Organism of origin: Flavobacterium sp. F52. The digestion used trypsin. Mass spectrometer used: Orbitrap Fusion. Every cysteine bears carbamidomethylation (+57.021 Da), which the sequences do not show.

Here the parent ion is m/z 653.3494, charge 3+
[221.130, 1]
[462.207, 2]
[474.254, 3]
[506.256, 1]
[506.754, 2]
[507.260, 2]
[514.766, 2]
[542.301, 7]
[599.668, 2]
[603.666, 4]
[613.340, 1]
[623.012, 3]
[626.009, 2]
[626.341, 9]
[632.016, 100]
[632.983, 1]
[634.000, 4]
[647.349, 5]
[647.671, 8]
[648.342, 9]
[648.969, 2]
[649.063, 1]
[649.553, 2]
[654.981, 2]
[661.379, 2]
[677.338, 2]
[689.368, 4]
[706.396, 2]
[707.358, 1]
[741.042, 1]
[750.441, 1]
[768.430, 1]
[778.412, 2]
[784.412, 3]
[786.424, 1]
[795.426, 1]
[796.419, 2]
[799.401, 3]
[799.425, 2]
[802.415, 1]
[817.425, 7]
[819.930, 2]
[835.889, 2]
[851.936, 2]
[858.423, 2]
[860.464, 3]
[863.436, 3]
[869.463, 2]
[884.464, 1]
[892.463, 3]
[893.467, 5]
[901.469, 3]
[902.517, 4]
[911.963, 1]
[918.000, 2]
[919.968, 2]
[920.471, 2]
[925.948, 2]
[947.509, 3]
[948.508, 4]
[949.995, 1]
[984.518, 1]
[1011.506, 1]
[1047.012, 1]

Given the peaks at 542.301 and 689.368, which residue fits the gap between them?
Observed 147.067, residue mass 147.068, matched to phenylalanine (F).

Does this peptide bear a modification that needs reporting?
Yep: oxidation on M11.

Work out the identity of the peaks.
514.766 y8(2+), 851.936 y15(2+), 901.469 y16(2+) +V, 221.130 b5(2+), 542.301 b6 +T, 689.368 b7 +F, 817.425 b8 +Q, 786.424 b14(2+), 892.463 b16(2+) +PD, 1011.506 y8-NH3, 506.256 y8-NH3(2+), 819.930 y15-CH4SO(2+), 869.463 y16-CH4SO(2+), 799.425 b8-H2O, 661.379 a7, 632.016 precursor-CH4SO(3+), 647.349 precursor-H2O(3+), 647.671 precursor-NH3(3+)

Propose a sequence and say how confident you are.
RVGGATFQIPM(+15.99)QIRPDR
Estimated confidence: 99%

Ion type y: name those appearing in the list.
y8, y15 and y16.